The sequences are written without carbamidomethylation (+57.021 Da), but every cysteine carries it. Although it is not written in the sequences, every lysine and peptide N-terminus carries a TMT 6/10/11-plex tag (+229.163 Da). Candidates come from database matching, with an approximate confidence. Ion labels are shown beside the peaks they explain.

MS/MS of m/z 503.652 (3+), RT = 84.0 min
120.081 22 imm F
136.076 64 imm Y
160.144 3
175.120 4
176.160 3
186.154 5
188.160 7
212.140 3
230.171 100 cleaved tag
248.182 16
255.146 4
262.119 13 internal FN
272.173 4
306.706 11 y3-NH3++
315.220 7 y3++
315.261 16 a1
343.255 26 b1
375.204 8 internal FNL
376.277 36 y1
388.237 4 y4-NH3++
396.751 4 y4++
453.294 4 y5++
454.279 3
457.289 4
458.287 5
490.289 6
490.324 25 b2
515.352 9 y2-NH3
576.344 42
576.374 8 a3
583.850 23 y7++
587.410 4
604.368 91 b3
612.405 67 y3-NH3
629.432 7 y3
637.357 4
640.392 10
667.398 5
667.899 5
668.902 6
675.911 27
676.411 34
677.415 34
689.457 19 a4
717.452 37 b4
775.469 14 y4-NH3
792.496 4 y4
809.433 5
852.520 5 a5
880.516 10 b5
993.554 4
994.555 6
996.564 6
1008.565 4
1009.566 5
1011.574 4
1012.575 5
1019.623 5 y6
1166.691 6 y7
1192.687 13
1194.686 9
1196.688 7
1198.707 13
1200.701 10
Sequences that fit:
* IFNLYPRK	secure, 99%
Modifications: only the fixed ones | Monoisotopic mass: 1507.9281 Da | Precursor neutral mass: 1507.934 Da

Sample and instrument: Material from Mus musculus was analysed. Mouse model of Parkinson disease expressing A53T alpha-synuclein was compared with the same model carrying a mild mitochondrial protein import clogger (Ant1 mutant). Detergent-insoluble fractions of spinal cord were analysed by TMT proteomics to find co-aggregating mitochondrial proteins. Sample details: material: spinal cord, Triton X-100 insoluble fraction; extract: 0.5% Triton X-100 insoluble fraction. The peptides result from digestion with trypsin. What were the spectra measured on? Orbitrap Fusion Lumos.